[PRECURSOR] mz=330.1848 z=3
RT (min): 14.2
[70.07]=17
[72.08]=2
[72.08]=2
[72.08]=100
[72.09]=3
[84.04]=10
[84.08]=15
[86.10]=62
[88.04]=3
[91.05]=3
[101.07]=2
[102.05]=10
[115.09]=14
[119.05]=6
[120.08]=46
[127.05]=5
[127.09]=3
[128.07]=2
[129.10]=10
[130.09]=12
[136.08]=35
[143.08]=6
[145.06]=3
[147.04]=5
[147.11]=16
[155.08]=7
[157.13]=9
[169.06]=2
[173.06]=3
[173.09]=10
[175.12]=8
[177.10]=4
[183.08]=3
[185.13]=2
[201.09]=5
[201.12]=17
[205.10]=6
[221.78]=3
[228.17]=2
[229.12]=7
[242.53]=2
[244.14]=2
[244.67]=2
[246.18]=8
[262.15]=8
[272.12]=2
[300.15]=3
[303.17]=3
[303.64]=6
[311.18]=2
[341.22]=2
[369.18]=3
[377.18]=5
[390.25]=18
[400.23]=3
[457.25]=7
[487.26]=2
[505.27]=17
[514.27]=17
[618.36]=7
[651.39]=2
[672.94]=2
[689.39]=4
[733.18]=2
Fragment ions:
147.11	y1
390.25	y3
505.27	y4
618.36	y5
689.39	y6
229.12	b2
300.15	b3
129.10	y1-H2O
130.09	y1-NH3
487.26	y4-H2O
201.12	a2
115.09	internal AA-CO
143.08	internal AA
157.13	internal AL-CO
173.09	internal EA-CO
183.08	internal EA-H2O
185.13	internal AL
201.09	internal EA
244.14	internal SR
272.12	internal EAA
72.08	immonium V
84.04	immonium E-H2O
84.08	immonium K-NH3
86.10	immonium L/I
88.04	immonium D
102.05	immonium E
Peptide: VEAALDSRK
Reliability: 99%
Modifications: none | Bonds covered: 6 of 8 | From protein: Small ribosomal subunit protein mS26 (MRPS26, Q9BYN8) | Location: 177-185 | Observed mass: 987.533 Da | Order taken from the database: V1-E2, S7-R8

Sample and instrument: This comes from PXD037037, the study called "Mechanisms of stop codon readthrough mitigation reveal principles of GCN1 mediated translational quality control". The study's record names Caenorhabditis elegans and Homo sapiens. The protease here was trypsin. Acquisition: HCD on Q Exactive HF.